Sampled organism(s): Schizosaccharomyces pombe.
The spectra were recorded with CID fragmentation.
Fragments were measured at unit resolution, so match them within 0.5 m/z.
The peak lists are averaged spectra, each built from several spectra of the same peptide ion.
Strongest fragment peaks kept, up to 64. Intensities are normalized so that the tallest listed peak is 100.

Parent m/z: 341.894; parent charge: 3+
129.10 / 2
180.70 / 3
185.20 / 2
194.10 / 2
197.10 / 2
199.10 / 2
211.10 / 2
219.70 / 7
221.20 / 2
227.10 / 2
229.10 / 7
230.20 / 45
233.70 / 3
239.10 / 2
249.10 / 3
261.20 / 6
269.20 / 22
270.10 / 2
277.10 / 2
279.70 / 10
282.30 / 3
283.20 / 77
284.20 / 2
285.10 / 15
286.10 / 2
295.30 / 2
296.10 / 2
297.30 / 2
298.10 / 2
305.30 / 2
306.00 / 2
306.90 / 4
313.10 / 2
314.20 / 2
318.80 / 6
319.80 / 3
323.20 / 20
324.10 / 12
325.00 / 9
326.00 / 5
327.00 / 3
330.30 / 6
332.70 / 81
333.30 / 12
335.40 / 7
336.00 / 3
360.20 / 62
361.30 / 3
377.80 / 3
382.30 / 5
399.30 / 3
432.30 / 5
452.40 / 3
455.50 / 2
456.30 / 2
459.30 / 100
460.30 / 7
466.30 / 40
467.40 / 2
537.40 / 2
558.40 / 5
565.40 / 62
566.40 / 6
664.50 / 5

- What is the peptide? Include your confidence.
  IRPVVVVNK
How sure: 99%

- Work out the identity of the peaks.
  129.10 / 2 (?)
180.70 / 3 (?)
185.20 / 2 (?)
194.10 / 2 (?)
197.10 / 2 (?)
199.10 / 2 (?)
211.10 / 2 (?)
219.70 / 7 (?)
221.20 / 2 (?)
227.10 / 2 (?)
229.10 / 7 (?)
230.20 / 45 (y4^2+)
233.70 / 3 (b4^2+)
239.10 / 2 (?)
249.10 / 3 (?)
261.20 / 6 (y2)
269.20 / 22 (?)
270.10 / 2 (?)
277.10 / 2 (?)
279.70 / 10 (y5^2+)
282.30 / 3 (?)
283.20 / 77 (b5^2+)
284.20 / 2 (?)
285.10 / 15 (?)
286.10 / 2 (?)
295.30 / 2 (?)
296.10 / 2 (?)
297.30 / 2 (?)
298.10 / 2 (?)
305.30 / 2 (?)
306.00 / 2 (?)
306.90 / 4 (?)
313.10 / 2 (?)
314.20 / 2 (?)
318.80 / 6 (?)
319.80 / 3 (?)
323.20 / 20 (?)
324.10 / 12 (?)
325.00 / 9 (?)
326.00 / 5 (?)
327.00 / 3 (?)
330.30 / 6 (?)
332.70 / 81 (b6^2+)
333.30 / 12 (?)
335.40 / 7 (?)
336.00 / 3 (?)
360.20 / 62 (y3)
361.30 / 3 (y3 M+1)
377.80 / 3 (y7^2+)
382.30 / 5 (b7^2+)
399.30 / 3 (?)
432.30 / 5 (?)
452.40 / 3 (?)
455.50 / 2 (?)
456.30 / 2 (?)
459.30 / 100 (y4)
460.30 / 7 (y4 M+1)
466.30 / 40 (b4)
467.40 / 2 (b4 M+1)
537.40 / 2 (?)
558.40 / 5 (y5)
565.40 / 62 (b5)
566.40 / 6 (b5 M+1)
664.50 / 5 (b6)

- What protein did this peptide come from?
  Elongation factor 2 (eft201, O14460), residues 151 to 159.

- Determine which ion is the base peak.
  For m/z 459.30, the assignment is y4: the last 4 residues (VVNK), charge 1+.